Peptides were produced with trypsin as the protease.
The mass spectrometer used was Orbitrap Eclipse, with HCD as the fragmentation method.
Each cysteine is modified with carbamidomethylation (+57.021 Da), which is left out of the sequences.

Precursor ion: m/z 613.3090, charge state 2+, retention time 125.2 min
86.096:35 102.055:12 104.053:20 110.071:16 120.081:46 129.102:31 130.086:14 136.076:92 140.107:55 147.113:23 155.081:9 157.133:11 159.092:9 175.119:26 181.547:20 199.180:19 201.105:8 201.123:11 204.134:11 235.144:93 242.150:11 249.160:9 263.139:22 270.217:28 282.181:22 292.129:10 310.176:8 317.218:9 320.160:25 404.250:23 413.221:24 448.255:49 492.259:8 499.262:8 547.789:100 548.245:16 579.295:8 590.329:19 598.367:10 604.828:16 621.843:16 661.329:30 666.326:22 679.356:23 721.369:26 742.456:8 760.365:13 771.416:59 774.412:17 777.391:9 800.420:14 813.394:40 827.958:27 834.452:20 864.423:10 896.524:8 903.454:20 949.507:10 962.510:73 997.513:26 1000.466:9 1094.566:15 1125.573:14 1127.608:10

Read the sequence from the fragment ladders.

The precursor has m/z 613.3090 and charge 2+, which gives a neutral mass of 1224.603 Da.

The y series goes from the C-terminus, and its starting value is water plus a proton (19.018):
y1 147.113: +128.095 = K
y ion 448.255: +301.142 = a gap (residues unknown)
y ion 579.295: +131.040 = M
y ion 666.326: +87.031 = S
y ion 813.394: +147.068 = F
y ion 997.513: +184.119 = possibly A + L/I (order not shown)
y ion 1094.566: +97.053 = P
Intact peptide (MH+) less the final y ion: 131.04 = M

What the steps support is MP[gap 184.119]FSM[gap 301.142]K; they leave the rest open.

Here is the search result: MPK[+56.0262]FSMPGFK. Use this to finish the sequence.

- K[+56.0262]: calculated 184.121, observed 184.119
- PGF: calculated 301.143, observed 301.142
Total: 1224.604 Da calculated, 1224.603 Da from the precursor.

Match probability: 0.90
Fragment ions: 104.053 is immonium M | 120.081 is immonium F | 129.102 is y(1)-H2O | 130.086 is y(1)-NH3 | 147.113 is y(1) | 201.105 is a(2) | 413.221 is b(3) | 448.255 is y(4) | 499.262 is y(8)²⁺ | 547.789 is y(9)²⁺ | 579.295 is y(5) | 666.326 is y(6) | 813.394 is y(7) | 997.513 is y(8) | 1094.566 is y(9)